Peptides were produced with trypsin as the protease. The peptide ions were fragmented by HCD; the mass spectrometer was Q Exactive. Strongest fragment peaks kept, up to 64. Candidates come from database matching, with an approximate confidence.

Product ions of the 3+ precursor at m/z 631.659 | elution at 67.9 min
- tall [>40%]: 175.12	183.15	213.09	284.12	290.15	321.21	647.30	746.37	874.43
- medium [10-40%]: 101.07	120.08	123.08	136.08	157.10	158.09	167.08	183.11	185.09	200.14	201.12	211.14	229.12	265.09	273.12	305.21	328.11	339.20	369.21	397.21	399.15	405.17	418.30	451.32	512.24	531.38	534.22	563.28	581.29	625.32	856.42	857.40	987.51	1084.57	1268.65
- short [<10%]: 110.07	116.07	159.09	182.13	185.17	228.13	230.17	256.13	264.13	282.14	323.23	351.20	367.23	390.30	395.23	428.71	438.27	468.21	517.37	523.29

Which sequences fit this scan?
LDPDAIPSPIQVIEDDR
Certainty: 0.99
Could also be: nothing close

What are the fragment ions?
101.07: imm(Q)
157.10: int. PS-28
158.09: y1-17
167.08: int. PS-18
175.12: y1
183.15: int. IP-28
185.09: int. PS
200.14: int. QV-28
201.12: a2
211.14: int. IP
213.09: int. DP
228.13: int. QV
229.12: b2
264.13: int. PSP-18
273.12: y2-17
282.14: int. PSP
284.12: int. PDA
290.15: y2
328.11: int. DPD
339.20: int. PIQ
369.21: int. AIPS
395.23: int. IPSP
397.21: int. PDAI
399.15: int. DPDA
405.17: y3
428.71: y7-18^2
438.27: int. PIQV
512.24: b5
523.29: int. PSPIQ
534.22: y4
581.29: int. PDAIPS
625.32: b6
647.30: y5
746.37: y6
856.42: y7-18
857.40: y7-17
874.43: y7
987.51: y8
1084.57: y9
1268.65: y11

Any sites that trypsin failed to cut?
None.

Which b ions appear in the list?
b2, b5 and b6.

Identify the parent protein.
Protein transport protein Sec24C (SEC24C, P53992), residues 321 to 337.